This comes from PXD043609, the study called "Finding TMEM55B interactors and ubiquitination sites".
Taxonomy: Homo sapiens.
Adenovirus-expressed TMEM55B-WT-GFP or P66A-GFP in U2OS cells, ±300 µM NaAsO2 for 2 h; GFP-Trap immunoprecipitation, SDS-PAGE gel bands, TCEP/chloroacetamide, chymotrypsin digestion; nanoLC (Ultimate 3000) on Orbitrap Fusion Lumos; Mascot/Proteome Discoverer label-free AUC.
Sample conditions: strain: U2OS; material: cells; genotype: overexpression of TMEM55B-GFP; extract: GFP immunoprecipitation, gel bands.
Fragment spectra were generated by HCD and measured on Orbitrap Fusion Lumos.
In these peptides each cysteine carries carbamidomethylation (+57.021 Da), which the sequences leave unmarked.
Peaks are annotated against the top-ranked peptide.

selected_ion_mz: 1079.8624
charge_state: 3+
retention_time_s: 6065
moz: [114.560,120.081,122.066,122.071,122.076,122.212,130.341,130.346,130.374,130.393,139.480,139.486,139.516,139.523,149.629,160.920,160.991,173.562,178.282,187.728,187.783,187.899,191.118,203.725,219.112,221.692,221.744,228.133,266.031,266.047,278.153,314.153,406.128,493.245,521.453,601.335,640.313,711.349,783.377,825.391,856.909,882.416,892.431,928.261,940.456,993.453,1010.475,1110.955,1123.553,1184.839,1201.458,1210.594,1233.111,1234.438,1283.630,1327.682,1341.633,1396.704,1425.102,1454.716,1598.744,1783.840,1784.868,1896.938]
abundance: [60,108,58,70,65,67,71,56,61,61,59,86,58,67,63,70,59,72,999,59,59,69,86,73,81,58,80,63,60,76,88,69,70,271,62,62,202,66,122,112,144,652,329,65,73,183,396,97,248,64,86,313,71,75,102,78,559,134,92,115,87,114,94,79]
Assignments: 882.416 y8, 1341.633 y12, 1010.475 y9, 892.431 b17++, 1210.594 y11, 493.245 y4, 1123.553 y10, 640.313 y5, 993.453 y9-NH3, 856.909 b16++, 1396.704 b13, 1454.716 y13, 1783.840 b17, 825.391 y7, 120.081 imm. F, 1283.630 b12, 278.153 y2, 191.118 a2, 219.112 b2, 1896.938 b18, 940.456 b18-NH3++, 711.349 y6
Call: AFTGLDALEHLDLSDNAIMSLQGNAFSQMK [90%]
Formula: C140H221N37O47S2
Theoretical neutral mass: 3236.5482 Da
Bond coverage: 15 of 29
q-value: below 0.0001
Organism: Homo sapiens
Neutral mass: 3236.565 Da